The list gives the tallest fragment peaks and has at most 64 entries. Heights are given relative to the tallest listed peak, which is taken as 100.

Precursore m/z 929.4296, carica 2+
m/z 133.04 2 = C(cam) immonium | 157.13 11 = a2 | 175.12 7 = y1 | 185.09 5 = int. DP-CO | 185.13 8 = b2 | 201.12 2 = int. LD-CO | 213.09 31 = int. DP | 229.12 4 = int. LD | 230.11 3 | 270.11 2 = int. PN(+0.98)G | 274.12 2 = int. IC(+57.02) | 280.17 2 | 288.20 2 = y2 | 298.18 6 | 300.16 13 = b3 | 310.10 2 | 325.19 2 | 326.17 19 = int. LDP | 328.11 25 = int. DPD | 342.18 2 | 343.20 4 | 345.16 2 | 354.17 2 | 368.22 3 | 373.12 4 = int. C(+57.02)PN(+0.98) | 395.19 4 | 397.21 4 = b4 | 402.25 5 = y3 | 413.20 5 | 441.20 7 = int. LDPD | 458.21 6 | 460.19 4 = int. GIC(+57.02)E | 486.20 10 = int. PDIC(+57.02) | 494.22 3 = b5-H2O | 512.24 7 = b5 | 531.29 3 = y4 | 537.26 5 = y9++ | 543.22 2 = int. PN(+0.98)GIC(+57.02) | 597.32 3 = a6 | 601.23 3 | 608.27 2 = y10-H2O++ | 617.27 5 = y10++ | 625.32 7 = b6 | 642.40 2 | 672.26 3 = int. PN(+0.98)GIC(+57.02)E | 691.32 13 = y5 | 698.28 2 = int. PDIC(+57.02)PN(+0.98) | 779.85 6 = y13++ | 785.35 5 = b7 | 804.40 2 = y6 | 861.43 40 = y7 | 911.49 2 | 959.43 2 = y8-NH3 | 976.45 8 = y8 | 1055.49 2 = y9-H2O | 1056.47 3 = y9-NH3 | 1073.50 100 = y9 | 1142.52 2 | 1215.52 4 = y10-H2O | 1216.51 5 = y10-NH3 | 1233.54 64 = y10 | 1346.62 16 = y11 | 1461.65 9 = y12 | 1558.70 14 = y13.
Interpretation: ALDPDIC(+57.02)PN(+0.98)GIC(+57.02)ENLR [0.99]
Mods: carbamidomethylation on C7, deamidation on N9 and carbamidomethylation on C12; Formula: C76H124N22O28S2; Calculated mass: 1856.8397 Da; Error: +2.7 ppm; Matched intensity: 91%; Cleavages seen: 14 of 15; Protein's organism: Homo sapiens

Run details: The sample analysed here came from Homo sapiens. Sample conditions: clinical group: histologically normal; time: adult; material: gallbladder; extract: basic reversed-phase peptide fractionation; method: basic reversed-phase fractionation, LTQ Orbitrap Elite; fraction: 02. Tandem mass spectra were obtained by HCD.